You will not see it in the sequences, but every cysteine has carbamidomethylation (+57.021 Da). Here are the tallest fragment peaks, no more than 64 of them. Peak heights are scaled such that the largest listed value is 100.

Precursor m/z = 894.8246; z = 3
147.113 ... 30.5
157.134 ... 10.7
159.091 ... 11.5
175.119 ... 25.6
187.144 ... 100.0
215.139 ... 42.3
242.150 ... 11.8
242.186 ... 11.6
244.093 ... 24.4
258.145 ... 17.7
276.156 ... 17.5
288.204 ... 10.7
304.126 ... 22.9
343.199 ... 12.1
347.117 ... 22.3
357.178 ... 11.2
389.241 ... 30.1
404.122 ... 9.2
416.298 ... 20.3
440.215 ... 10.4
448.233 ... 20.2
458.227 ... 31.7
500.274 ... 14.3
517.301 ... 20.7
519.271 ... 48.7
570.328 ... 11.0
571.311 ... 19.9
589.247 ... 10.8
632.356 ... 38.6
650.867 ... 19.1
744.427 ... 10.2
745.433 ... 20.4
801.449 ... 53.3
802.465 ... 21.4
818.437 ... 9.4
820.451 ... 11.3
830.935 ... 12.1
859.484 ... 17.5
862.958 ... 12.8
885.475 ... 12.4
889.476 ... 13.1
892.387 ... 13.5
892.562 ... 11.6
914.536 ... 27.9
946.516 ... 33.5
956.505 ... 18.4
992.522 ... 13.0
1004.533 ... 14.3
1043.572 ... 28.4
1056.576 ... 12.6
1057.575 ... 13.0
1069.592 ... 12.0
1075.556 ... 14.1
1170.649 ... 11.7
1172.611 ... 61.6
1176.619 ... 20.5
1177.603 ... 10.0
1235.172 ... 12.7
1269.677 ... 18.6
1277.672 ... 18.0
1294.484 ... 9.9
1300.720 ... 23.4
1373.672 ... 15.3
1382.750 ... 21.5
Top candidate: TIQDLKQEIEALKEEIGNIQLEK
Assignment confidence: secure
PTMs: none | Matched intensity: 57% | Cleavages seen: 18 of 22 | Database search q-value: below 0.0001 | From protein: Kinectin 1 (KTN1, A0AAA9SFW6) | Protein positions: 830-852 | Species: Bos taurus | Residues whose order the peaks leave open: T1-I2, Q7-E8, E10-A11, N18-I19
Matched peaks:
  147.113 y1
  187.144 a2
  215.139 b2
  242.150 internal IQ
  242.186 internal LK
  244.093 internal QD
  258.145 y2-H2O
  276.156 y2
  343.199 b3
  357.178 internal IQD
  389.241 y3
  440.215 b4-H2O
  458.227 b4
  500.274 y4-NH3
  517.301 y4
  571.311 b5
  650.867 y11++
  744.427 y6
  801.449 y7
  820.451 b14++
  914.536 y8
  956.505 b8
  992.522 y17++
  1043.572 y9
  1056.576 y18++
  1069.592 b9
  1170.649 y20++
  1172.611 y10
  1269.677 b11
  1300.720 y11
  1382.750 b12

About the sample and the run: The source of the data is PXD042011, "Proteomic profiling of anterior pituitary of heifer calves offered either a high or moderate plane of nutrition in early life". The sample originates from Bos taurus. The sample: material: anterior pituitary; time: 21 weeks of age. The sample was digested using trypsin. Fragmentation: HCD; instrument: Q Exactive HF.